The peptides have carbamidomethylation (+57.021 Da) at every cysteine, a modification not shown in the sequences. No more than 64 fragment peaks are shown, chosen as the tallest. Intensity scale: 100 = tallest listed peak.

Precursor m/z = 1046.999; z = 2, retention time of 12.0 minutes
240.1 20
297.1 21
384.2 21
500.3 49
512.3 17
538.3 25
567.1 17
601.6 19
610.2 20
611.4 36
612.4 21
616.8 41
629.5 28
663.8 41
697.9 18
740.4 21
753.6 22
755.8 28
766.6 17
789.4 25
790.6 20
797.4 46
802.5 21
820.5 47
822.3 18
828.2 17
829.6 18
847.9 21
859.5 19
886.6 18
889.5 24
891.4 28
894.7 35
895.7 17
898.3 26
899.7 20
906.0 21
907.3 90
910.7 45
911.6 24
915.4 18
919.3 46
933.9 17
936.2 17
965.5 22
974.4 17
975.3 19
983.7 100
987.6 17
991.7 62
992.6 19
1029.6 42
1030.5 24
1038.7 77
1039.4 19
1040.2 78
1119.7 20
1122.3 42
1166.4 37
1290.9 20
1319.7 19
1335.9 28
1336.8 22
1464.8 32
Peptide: EQGSQVESEKPHQEPQQK 99%
Modifications: none
Formula: C86H137N27O34
Theoretical neutral mass: 2091.9821 Da
Intensity explained: 20%
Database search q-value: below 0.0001
Taxon: Toxoplasma gondii
Residues whose order the peaks leave open: E1-V6, S8-E9, H12-E14, P15-K18
Annotated peaks: y(4) at 500.3 | b(5)-H2O at 512.3 | b(6)-H2O at 611.4 | y(5) or b(6) at 629.5 | b(7)-H2O at 740.4 | y(7) at 894.7 | y(7) isotope at 895.7 | y(8) at 991.7 | y(8) isotope at 992.6 | y(9) at 1119.7 | b(12)-NH3 at 1319.7 | y(11) at 1335.9 | y(12) at 1464.8

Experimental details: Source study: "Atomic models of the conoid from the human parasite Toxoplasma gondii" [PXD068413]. Organism: Toxoplasma gondii. Cryo-EM structures of the Toxoplasma gondii conoid complexes were determined and conoid proteins identified. Proteomics of isolated conoid preparations (gel-separated, pooled sections) supported protein identification; a single run is deposited. Proteolysis was carried out with trypsin. Measurements were performed with Orbitrap Eclipse as the instrument. Fragment tolerance: 0.5 m/z.